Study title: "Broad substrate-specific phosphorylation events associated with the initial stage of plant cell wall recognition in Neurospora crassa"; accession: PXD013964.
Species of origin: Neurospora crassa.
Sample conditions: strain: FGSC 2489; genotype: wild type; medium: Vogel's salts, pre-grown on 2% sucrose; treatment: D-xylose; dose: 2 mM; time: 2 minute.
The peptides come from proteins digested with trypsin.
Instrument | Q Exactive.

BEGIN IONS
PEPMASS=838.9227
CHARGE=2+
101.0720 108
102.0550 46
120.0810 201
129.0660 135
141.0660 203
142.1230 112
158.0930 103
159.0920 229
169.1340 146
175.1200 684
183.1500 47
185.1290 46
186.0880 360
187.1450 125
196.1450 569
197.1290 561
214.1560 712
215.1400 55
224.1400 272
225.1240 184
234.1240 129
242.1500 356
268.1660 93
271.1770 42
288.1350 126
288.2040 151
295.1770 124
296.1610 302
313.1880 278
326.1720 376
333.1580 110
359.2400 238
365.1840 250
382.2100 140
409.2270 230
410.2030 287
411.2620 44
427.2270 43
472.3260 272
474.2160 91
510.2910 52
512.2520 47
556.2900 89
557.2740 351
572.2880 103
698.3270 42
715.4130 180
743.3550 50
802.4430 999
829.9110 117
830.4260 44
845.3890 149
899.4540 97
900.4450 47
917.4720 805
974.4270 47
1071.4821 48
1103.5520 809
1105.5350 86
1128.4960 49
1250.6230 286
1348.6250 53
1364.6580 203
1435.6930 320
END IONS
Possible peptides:
1. QLANFWDSNELAIR (0.99)
PTMs: none
Elemental formula: C75H113N21O23
Calculated monoisotopic mass: 1675.8318 Da
Matched intensity: 70%
Backbone bonds with an ion: 11 of 13
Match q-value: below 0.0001
Taxon: Neurospora crassa
Neutral mass: 1675.831 Da
Residues whose order the peaks leave open: Q1-L2, N9-E10
Annotated peaks:
802.4430 y(7)
1103.5520 y(9)
917.4720 y(8)
214.1560 a(2)
175.1200 y(1)
186.0880 int AN
242.1500 b(2)
557.2740 b(5)-NH3
1435.6930 y(12)
296.1610 b(3)-NH3
410.2030 b(4)-NH3
1250.6230 y(10)
313.1880 b(3)
224.1400 b(2)-H2O
472.3260 y(4)
359.2400 y(3)
159.0920 W immonium
1364.6580 y(11)
120.0810 F immonium
225.1240 b(2)-NH3
715.4130 y(6)
288.2040 y(2)
295.1770 b(3)-H2O
829.9110 precursor-H2O(2+)
333.1580 int ANF
101.0720 a(1)
158.0930 y(1)-NH3
899.4540 y(8)-H2O
556.2900 b(5)-H2O
743.3550 b(6)-NH3
900.4450 y(8)-NH3
185.1290 int LA
102.0550 E immonium
427.2270 b(4)
271.1770 y(2)-NH3